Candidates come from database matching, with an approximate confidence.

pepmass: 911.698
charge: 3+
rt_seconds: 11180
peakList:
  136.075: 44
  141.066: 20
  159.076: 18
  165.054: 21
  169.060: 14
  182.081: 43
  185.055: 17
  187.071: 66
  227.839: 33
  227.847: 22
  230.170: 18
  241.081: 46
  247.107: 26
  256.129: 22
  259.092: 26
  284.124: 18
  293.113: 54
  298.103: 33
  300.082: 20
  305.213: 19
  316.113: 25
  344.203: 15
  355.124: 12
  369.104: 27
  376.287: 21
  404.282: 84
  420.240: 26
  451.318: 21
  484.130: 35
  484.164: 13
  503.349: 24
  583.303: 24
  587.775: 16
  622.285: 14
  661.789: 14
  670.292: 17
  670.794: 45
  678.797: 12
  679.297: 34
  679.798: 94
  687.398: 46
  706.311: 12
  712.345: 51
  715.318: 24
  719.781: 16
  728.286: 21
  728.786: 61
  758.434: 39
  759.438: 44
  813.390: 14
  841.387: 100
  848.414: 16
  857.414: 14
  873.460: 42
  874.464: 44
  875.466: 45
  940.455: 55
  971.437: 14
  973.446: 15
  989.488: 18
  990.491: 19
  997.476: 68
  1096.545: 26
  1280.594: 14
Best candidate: (tmtpro)-DYEEVGVDS(ph)VEGEGEEEGEEY
Assignment confidence: strong
Calculated monoisotopic mass: 2732.0710 Da | Intensity explained: 30% | Backbone bonds with an ion: 8 of 20 | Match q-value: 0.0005 | Precursor neutral mass: 2732.072 Da
Ions assigned: 136.075 Y immonium; 182.081 y(1); 293.113 y(2)-H2O; 298.103 int EGE-H2O; 305.213 intact tag; 316.113 int EGE; 420.240 b(1); 583.303 b(2); 712.345 b(3); 813.390 a(4); 841.387 b(4); 940.455 b(5); 997.476 b(6); 1096.545 b(7); 1280.594 b(9)-H3PO4

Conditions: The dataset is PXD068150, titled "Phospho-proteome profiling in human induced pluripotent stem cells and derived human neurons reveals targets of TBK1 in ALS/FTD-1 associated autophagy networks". Taxon: Homo sapiens. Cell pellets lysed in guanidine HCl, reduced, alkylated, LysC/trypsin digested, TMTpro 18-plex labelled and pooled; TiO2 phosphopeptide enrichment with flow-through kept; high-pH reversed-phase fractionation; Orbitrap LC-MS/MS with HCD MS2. Conditions of this sample: method: TMTpro 18-plex, Orbitrap HCD MS2. Protease used: trypsin. Fragmentation | HCD.